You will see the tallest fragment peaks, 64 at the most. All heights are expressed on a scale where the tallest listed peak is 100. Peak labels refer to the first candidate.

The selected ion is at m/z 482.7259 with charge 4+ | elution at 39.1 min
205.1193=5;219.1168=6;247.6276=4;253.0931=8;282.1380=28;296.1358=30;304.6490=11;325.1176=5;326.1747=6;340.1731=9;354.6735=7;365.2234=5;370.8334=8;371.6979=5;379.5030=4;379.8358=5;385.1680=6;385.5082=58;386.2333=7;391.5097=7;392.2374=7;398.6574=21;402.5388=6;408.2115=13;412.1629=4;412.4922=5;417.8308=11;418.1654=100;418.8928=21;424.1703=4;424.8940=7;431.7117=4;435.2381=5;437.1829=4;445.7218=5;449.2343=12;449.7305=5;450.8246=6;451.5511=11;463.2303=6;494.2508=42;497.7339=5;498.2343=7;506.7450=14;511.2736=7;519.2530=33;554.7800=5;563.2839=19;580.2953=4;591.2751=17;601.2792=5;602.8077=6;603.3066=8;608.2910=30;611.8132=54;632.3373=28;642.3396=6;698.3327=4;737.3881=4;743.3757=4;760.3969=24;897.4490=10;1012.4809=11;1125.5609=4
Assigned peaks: 519.2530 = y4+; 632.3373 = y5+; 760.3969 = y6+; 897.4490 = y7+; 449.2343 = y7++; 1012.4809 = y8+; 506.7450 = y8++; 1125.5609 = y9+; 563.2839 = y9++; 611.8132 = y10++; 408.2115 = y10+++; 743.3757 = y6-NH3+; 371.6979 = y6-H2O++; 498.2343 = y8-NH3++; 602.8077 = y10-H2O++; 340.1731 = b4-H3PO4+; 219.1168 = b5-H3PO4++; 494.2508 = b6-H3PO4+; 247.6276 = b6-H3PO4++; 608.2910 = b7-H3PO4+; 304.6490 = b7-H3PO4++; 253.0931 = DH internal; 463.2303 = PLDH internal; 603.3066 = y10-H2O++ isotope
Putative peptide: GS[Phospho]RGPGNPLDHQITNER
How sure: near certain, 99%
Modifications: phosphorylation on S2 | Formula: C75H123N28O30P | Calculated monoisotopic mass: 1926.8698 Da | Precursor mass error: +2.5 ppm | Share of listed intensity explained: 44% | Protein match: Melanoma inhibitory activity protein 2 (MIA2, Q96PC5) | Taxon: Homo sapiens | Precursor neutral mass: 1926.874 Da | Residues the ladder does not order: G1-N7, T14-R17

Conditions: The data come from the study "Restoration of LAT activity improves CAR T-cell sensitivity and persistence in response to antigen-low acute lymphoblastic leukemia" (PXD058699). The origin of the sample is Homo sapiens. Sample details: strain: Jurkat (CD22BBz CAR clone) co-incubated with NALM6; material: cells; time: 15 min co-incubation; extract: phosphopeptides (TiO2 and Fe-NTA enrichment); fraction: high pH fraction 6. enzyme=trypsin. Recorded with HCD fragmentation (instrument: Q Exactive HF-X).